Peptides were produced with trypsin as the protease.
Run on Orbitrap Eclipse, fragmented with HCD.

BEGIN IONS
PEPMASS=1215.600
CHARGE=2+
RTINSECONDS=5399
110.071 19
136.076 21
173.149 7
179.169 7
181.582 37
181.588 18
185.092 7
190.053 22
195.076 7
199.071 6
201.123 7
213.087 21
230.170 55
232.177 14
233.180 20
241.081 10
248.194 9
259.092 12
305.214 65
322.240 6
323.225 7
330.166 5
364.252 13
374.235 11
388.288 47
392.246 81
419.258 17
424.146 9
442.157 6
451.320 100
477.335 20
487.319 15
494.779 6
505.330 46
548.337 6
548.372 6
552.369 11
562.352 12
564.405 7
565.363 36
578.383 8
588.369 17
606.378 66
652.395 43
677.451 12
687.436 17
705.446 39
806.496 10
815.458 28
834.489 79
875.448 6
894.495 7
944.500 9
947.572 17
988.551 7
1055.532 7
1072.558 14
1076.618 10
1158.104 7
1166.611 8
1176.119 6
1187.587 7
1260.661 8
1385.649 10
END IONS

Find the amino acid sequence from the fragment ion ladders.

Converting the precursor at m/z 1215.600 (2+) to neutral mass gives 2429.185 Da.

y ladder as read from the C-terminus, with water plus a proton (19.018) as the base:
y1 451.320: +432.302 = K(+304.21)
y2 565.363: +114.043 = N
y3 652.395: +87.032 = S
y4 815.458: +163.063 = Y
y5 944.500: +129.042 = E
y6 1072.558: +128.058 = Q
y7 1187.587: +115.029 = D
Remainder from the last y ion to MH+: 1242.61 = a stretch that the mass alone does not identify

b series, N-terminal residue first, counted from a proton (1.007):
b1 392.246: +391.239 = S with the terminal +304.21
b2 505.330: +113.084 = L/I
b3 606.378: +101.048 = T
b4 705.446: +99.068 = V
b5 834.489: +129.043 = E
b6 947.572: +113.083 = L/I
b7 1076.618: +129.046 = E

b 1076.618 plus y 1187.587 differs from the neutral mass plus two protons by 166.99 = S(+79.97)

The matched sequence, (tmtpro)-SITVEIES(ph)DQEYSNK(tmtpro), has a theoretical mass of 2429.186 Da. The steps do not tell L from I, so the letters chosen there are not shown by the ladders.

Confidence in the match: 99%
Ion assignments: 136.076 Imm-Y, 201.123 internal TV, 305.214 intact tag, 330.166 internal TVE, 364.252 a1, 392.246 b1, 451.320 y1, 477.335 a2, 487.319 b2-H2O, 505.330 b2, 548.337 y2-NH3, 565.363 y2, 578.383 a3, 588.369 b3-H2O, 606.378 b3, 652.395 y3, 677.451 a4, 687.436 b4-H2O, 705.446 b4, 806.496 a5, 815.458 y4, 834.489 b5, 944.500 y5, 947.572 b6, 1055.532 y6-NH3, 1072.558 y6, 1076.618 b7, 1166.611 p-H3PO4 2+, 1187.587 y7, 1260.661 b9-H3PO4, 1385.649 y9-H3PO4